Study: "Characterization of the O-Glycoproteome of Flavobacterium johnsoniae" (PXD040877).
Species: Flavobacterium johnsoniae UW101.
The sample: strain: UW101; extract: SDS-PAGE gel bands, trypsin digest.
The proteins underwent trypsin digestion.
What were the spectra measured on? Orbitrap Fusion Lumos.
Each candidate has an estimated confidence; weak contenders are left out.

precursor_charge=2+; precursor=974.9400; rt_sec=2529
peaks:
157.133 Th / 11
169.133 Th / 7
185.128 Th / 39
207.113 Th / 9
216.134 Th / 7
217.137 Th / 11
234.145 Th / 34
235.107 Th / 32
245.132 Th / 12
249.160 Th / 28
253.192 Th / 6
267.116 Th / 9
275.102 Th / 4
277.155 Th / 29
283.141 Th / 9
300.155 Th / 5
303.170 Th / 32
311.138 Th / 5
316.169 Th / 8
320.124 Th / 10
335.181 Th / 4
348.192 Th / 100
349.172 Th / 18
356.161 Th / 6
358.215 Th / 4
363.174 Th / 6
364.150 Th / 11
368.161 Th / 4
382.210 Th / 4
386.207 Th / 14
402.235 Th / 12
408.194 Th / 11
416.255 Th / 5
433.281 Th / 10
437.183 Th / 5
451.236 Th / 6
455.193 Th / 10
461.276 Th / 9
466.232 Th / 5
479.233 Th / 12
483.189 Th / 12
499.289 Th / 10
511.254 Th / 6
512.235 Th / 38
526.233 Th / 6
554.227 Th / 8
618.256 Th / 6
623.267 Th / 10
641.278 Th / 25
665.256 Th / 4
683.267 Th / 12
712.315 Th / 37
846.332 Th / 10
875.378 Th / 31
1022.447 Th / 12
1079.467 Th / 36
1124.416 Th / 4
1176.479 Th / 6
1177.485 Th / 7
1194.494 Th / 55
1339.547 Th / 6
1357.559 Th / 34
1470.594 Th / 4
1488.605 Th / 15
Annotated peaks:
- a2, 157.13
- b2, 185.13
- int(AY-CO), 207.11
- y2-H2O, 216.13
- int(LM-CO), 217.14
- y2, 234.15
- int(AY), 235.11
- int(LM), 245.13
- int(YL-CO), 249.16
- int(YL), 277.16
- int(FY), 311.14
- int(N(+0.98)GF), 320.12
- b3, 348.19
- y3, 349.17
- int(YAE), 364.15
- int(GFY), 368.16
- int(YLM), 408.19
- a4, 433.28
- b4, 461.28
- int(AYLM), 479.23
- int(YN(+0.98)GF), 483.19
- y4, 512.24
- y5-H2O, 623.27
- y5, 641.28
- y6, 712.32
- y7, 875.38
- y8, 1022.45
- y9, 1079.47
- y10-H2O, 1176.48
- y10-H2O iso1, 1177.49
- y10, 1194.49
- y11-H2O, 1339.55
- y11, 1357.56
- y12-H2O, 1470.59
- y12, 1488.61
Likeliest peptide: IAYLMYN(+0.98)GFYAEYDSK (99%)
PTMs: deamidation on N7; Formula: C92H125N17O28S; Error: +2.8 ppm; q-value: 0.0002